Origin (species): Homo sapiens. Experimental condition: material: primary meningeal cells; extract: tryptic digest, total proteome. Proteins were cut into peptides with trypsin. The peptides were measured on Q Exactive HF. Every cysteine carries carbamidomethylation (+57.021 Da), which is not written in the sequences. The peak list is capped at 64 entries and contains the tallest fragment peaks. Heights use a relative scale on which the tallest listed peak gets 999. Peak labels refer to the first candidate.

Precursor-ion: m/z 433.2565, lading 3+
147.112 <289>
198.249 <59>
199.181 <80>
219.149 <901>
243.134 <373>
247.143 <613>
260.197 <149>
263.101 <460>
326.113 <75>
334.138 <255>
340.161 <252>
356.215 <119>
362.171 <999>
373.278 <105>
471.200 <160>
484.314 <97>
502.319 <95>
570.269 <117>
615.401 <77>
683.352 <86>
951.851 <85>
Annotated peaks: {"y1+": 147.112, "b3+": 340.161, "b4+": 471.200, "y2+": 260.197, "LLE internal": 356.215, "b5+": 570.269, "y3+": 373.278, "y4-H2O+": 484.314, "y4+": 502.319, "b6+": 683.352, "y5+": 615.401}
Leading candidate: TTHMVLLEIIK
Assignment confidence: confident, 99%
Elemental formula: C59H104N14O16S
Calculated monoisotopic mass: 1296.7475 Da
Share of listed intensity explained: 28%
Cleavages seen: 8 of 10
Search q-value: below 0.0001
Species: Homo sapiens
Order taken from the database: T1-H3